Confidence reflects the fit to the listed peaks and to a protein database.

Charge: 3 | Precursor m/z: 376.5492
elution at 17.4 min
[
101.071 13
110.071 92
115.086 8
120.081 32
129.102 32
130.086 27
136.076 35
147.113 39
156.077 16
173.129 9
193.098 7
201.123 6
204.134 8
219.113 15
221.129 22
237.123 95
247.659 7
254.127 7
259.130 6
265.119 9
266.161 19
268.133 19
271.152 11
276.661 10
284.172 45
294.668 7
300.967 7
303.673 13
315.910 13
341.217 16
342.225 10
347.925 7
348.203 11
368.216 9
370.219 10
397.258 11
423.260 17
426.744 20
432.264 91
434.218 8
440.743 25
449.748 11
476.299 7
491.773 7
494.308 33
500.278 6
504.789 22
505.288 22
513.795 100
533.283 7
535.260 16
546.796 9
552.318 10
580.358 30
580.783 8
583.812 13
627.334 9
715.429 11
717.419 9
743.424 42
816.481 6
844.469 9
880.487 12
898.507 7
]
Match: TYNRVPLHK, 99%
Formula: C51H82N16O13; Matched intensity: 60%; Source protein: Protein FAM162A (FAM162A, Q96A26); Position in protein: 54-62; Species: Homo sapiens; Precursor neutral mass: 1126.626 Da; Order taken from the database: N3-R4
Fragment assignments:
ion	m/z
y1	147.113
y2	284.172
y3	397.258
y4	494.308
y4(2+)	247.659
y7(2+)	432.264
y8(2+)	513.795
b2	265.119
b4	535.260
b4(2+)	268.133
b7	844.469
y1-H2O	129.102
y1-NH3	130.086
y2-H2O	266.161
y4-H2O	476.299
y8-NH3(2+)	505.288
b4-H2O(2+)	259.130
a2	237.123
int(NR)	271.152
int(PLH)	348.203
int(NRV)	370.219
int(YNR)	434.218
int(YNRV)	533.283
imm H	110.071
imm Y	136.076

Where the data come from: The sample was taken from Homo sapiens. Digestion of the proteins employed trypsin. Fragmentation mode: HCD.